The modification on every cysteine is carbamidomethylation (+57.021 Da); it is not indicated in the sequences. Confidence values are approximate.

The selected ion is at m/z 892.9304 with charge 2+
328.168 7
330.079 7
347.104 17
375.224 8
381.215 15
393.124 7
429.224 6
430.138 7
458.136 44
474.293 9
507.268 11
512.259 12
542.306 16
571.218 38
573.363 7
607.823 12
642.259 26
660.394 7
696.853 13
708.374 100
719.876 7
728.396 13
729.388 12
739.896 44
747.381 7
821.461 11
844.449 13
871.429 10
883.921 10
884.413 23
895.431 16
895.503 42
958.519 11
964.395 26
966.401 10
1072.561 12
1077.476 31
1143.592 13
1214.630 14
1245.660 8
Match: CADQ[Ammonia-loss]LAANHIPVMFSK 75%
Observed mass: 1783.846 Da
Peak annotations:
328.168,int PVM
347.104,b3
381.215,y3
430.138,a4
458.136,b4
512.259,y4
571.218,b5
607.823,y11++
642.259,b6
708.374,y6
719.876,y13++
821.461,y7
883.921,p-H2O++
884.413,p-NH3++
958.519,y8
964.395,b9
1072.561,y9
1077.476,b10
1143.592,y10
1214.630,y11

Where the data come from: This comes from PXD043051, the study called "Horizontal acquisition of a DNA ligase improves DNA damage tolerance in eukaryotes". The sample material stems from Adineta vaga. Conditions of this sample: material: whole animal soluble protein extract. Proteins were digested with trypsin. Instrument = timsTOF Pro.